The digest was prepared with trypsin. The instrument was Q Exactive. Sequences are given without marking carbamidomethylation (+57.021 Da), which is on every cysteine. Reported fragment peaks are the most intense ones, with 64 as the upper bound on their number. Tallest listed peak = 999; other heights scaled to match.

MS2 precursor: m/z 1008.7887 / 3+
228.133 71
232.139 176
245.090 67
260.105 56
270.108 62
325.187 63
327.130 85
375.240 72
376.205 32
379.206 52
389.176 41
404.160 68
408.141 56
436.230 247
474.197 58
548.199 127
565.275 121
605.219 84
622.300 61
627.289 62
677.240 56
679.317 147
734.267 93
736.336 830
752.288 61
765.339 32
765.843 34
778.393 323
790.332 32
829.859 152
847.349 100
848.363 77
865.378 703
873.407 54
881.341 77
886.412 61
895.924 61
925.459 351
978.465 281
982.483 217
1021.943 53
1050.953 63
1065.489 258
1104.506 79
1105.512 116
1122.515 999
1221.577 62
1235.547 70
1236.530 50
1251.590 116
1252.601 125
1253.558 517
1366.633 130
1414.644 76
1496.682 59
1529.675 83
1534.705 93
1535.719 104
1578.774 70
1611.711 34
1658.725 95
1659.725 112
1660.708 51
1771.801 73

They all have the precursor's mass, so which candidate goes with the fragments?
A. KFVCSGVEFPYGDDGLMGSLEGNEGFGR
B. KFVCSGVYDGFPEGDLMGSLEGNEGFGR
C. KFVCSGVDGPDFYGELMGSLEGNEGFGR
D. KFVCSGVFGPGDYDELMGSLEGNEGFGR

Answer: D (KFVCSGVFGPGDYDELMGSLEGNEGFGR).

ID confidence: high, 99%
Annotation:
| m/z | ion |
|---|---|
| 232.14 | y2 |
| 260.11 | VC internal |
| 270.11 | PGD internal |
| 327.13 | GPGD internal |
| 375.24 | b3 |
| 379.21 | y3 |
| 404.16 | VCSG internal |
| 408.14 | YDE internal |
| 436.23 | y4 |
| 548.20 | PGDYD internal |
| 565.28 | y5 |
| 622.30 | b5 |
| 627.29 | y12++ |
| 677.24 | PGDYDE internal |
| 679.32 | b6 |
| 736.34 | y7 |
| 765.34 | b14++ |
| 765.84 | b14++ M+1 |
| 778.39 | b7 |
| 829.86 | b15++ |
| 848.36 | y8-NH3 |
| 865.38 | y8 |
| 886.41 | b16++ |
| 925.46 | b8 |
| 978.47 | y9 |
| 982.48 | b9 |
| 1021.94 | y19++ |
| 1065.49 | y10 |
| 1104.51 | y11-H2O |
| 1122.52 | y11 |
| 1235.55 | y12-H2O |
| 1236.53 | y12-NH3 |
| 1251.59 | b12 |
| 1252.60 | b12 M+1 |
| 1253.56 | y12 |
| 1366.63 | y13 |
| 1414.64 | b13 |
| 1529.68 | b14 |
| 1658.73 | b15 |
| 1659.73 | b15 M+1 |
| 1771.80 | b16 |